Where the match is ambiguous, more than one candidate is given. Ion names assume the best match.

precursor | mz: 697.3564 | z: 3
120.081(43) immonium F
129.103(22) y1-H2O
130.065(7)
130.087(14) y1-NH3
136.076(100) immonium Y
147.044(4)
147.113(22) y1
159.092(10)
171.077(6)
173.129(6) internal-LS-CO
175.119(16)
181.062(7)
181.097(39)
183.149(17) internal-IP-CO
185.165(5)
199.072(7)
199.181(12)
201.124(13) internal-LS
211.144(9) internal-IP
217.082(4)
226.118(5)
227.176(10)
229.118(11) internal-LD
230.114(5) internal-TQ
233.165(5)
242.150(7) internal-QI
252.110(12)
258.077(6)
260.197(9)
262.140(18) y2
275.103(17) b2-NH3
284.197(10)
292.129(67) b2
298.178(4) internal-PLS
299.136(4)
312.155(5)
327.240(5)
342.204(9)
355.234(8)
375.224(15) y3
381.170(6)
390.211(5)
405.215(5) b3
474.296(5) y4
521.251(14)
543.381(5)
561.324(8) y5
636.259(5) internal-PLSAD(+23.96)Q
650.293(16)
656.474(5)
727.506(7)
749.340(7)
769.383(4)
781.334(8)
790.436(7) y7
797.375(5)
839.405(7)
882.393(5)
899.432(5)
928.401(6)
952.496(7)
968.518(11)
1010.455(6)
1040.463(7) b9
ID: YQIPLSADQLFTQSVLDK with an aluminium ion in place of three protons (+23.958 Da); the site is not settled
Conf.: 0.90
From protein: Probable helicase with zinc finger domain (HELZ, P42694); Protein positions: 432-449

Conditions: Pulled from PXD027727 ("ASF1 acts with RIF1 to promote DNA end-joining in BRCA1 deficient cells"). This sample is of Homo sapiens origin. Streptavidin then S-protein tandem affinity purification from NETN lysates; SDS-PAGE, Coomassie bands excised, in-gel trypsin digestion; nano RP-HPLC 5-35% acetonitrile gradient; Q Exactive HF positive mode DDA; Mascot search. Recorded for this sample: strain: HEK293T; material: cells; genotype: overexpression of SFB-tagged ASF1A; treatment: bait: SFB-ASF1A; extract: tandem affinity purification. The digestion used trypsin. Fragmentation was carried out by HCD, with Q Exactive HF as the instrument.